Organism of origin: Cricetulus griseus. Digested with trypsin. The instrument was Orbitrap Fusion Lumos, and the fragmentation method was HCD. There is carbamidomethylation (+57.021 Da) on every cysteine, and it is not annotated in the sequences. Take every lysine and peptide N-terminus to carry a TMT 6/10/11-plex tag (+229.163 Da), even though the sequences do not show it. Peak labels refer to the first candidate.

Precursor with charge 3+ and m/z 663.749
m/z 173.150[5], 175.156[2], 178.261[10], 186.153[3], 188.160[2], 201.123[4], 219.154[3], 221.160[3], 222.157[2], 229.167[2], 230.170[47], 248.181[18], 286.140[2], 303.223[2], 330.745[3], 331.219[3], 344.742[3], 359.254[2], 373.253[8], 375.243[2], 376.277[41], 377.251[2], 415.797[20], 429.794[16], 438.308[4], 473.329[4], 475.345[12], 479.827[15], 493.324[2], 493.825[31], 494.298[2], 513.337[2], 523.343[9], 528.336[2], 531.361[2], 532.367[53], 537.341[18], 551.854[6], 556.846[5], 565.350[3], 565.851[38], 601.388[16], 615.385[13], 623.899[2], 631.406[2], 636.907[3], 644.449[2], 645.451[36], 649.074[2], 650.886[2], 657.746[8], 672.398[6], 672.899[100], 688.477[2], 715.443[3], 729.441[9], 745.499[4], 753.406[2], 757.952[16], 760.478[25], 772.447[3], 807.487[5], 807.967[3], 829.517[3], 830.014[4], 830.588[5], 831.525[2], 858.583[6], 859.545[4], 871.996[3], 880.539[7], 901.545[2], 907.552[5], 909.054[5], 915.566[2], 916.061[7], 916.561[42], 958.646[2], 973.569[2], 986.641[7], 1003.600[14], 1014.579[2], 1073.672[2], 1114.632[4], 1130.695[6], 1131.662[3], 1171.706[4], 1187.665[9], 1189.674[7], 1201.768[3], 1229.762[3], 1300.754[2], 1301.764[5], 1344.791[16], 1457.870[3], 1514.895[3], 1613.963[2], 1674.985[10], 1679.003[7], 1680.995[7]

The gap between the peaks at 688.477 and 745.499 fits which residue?
Delta = 57.022; match: glycine (G) (residue mass 57.021).

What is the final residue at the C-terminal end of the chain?
Lysine, i.e. K.

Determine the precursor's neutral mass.
1988.225 Da = 3 × (m/z − 1.00728).

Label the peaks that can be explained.
230.17 is cleaved tag | 286.14 is int. DIG | 303.22 is a1+ | 331.22 is b1+ | 344.74 is b2++ | 373.25 is b3++ | 376.28 is y1+ | 429.79 is b4++ | 475.35 is y2+ | 493.83 is b5++ | 528.34 is b6-H2O++ | 532.37 is y3+ | 537.34 is b6++ | 556.85 is b7-H2O++ | 565.85 is b7++ | 615.39 is b8++ | 645.45 is y4+ | 657.75 is parent-H2O+++ | 672.90 is b9++ | 688.48 is b2+ | 729.44 is b10++ | 745.50 is b3+ | 757.95 is b11++ | 760.48 is y5+ | 807.49 is b12++ | 830.01 is y12++ | 830.59 is a4+ | 858.58 is b4+ | 859.55 is y6+ | 916.56 is y7+ | 958.65 is a5+ | 986.64 is b5+ | 1003.60 is y8+ | 1073.67 is b6+ | 1114.63 is y9-NH3+ | 1130.70 is b7+ | 1131.66 is y9+ | 1201.77 is a8+ | 1229.76 is b8+ | 1301.76 is y11+ | 1344.79 is b9+ | 1457.87 is b10+ | 1514.90 is b11+ | 1613.96 is b12+

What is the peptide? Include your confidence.
1. TKGLQSGVDIGVK (prob. 0.99)

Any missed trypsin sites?
missed=1; after K2.

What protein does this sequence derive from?
Calponin (H671_5g15061, A0A061HZQ6), residues 126 to 138; it is shared, with other genes numbering 2.

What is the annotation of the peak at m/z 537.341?
m/z 537.341 corresponds to b6++, i.e. the first 6 residues (TKGLQS), charge 2+.